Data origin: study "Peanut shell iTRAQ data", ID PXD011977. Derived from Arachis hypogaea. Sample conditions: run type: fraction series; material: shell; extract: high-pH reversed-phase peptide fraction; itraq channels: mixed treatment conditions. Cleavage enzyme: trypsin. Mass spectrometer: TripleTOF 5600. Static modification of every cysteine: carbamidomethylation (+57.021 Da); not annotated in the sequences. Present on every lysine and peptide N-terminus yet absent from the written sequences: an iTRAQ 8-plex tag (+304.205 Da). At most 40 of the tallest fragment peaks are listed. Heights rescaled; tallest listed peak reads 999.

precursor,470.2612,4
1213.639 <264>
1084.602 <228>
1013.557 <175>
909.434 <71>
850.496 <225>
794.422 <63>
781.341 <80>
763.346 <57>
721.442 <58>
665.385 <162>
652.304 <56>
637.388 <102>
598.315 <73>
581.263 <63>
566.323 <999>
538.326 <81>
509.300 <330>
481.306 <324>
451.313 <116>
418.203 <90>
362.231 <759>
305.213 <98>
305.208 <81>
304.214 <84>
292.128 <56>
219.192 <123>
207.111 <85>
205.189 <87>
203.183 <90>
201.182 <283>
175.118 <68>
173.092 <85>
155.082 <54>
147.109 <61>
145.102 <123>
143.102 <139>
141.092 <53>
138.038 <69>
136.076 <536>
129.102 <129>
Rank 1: GFGVEAYGADRK
Assignment confidence: almost certain
PTMs: only the fixed ones
Molecular formula: C70[13C]14H132N22[15N]2O24
Calculated mass: 1877.0257 Da
Precursor error: -5.3 ppm
Matched intensity: 70%
Backbone bonds with an ion: 9 of 11
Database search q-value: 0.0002
Source protein: Pyruvate dehydrogenase E1 component subunit alpha (Ahy_A03g011010, A0A444ZV61)
Residues the ladder does not order: G8-D10
What each peak is: imm. Y = 136.076; AYG internal = 292.128; y2++ = 304.214; whole tag = 305.213; b1 = 362.231; y1 = 451.313; a2 = 481.306; b2 = 509.300; a3 = 538.326; b3 = 566.323; y8-H2O++ = 598.315; a4 = 637.388; b4 = 665.385; b5 = 794.422; y5 = 850.496; y6 = 1013.557; y7 = 1084.602; y8 = 1213.639